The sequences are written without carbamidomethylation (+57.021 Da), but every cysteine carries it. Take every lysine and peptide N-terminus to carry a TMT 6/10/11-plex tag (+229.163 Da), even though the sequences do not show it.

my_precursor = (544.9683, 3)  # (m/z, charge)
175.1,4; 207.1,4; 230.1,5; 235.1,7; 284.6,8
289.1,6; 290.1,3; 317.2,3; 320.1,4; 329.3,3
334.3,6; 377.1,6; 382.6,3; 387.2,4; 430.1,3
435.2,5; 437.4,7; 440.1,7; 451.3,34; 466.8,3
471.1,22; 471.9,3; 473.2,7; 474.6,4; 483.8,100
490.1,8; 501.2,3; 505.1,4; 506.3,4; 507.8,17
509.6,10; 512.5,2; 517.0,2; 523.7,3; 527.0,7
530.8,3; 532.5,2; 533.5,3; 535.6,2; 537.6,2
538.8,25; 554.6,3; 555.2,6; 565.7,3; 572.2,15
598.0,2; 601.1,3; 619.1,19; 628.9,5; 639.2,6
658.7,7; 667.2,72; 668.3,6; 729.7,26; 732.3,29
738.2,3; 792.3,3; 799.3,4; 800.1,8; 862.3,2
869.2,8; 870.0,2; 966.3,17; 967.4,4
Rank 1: SPGPVPHLELSDR (firm, 99%)
Chemical formula: C69[13C]4H118N19[15N]O22
Theoretical neutral mass: 1631.8834 Da
Precursor mass error: -0.2 ppm
Explained intensity: 72%
Bonds covered: 9 of 12
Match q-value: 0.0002
Protein match: Neural cell adhesion molecule L1 (L1cam, P11627)
Location: 610-622
Measured neutral mass: 1631.883 Da
Cleavage: one end was not made by the enzyme
Order not shown by the fragments: P2-G3, P4-V5, S11-D12
Peaks accounted for:
y1+: 175.1
a1+: 289.1
y3+: 377.1
y7++: 435.2
b7++: 451.3
b3+: 471.1
b3+ iso1: 471.9
y8++: 483.8
y4+: 490.1
b8++: 507.8
prec-H2O+++: 538.8
b9++: 572.2
y5+: 619.1
b10++: 628.9
y12++: 658.7
b5+: 667.2
b5+ iso1: 668.3
b12++: 729.7
y6+: 732.3
y7+: 869.2
y7+ iso1: 870.0
y8+: 966.3
y8+ iso1: 967.4

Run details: Source organism: Mus musculus. Enzymatic digestion was performed using trypsin. Fragmentation by CID. Expect fragment mass errors of up to 0.5 m/z.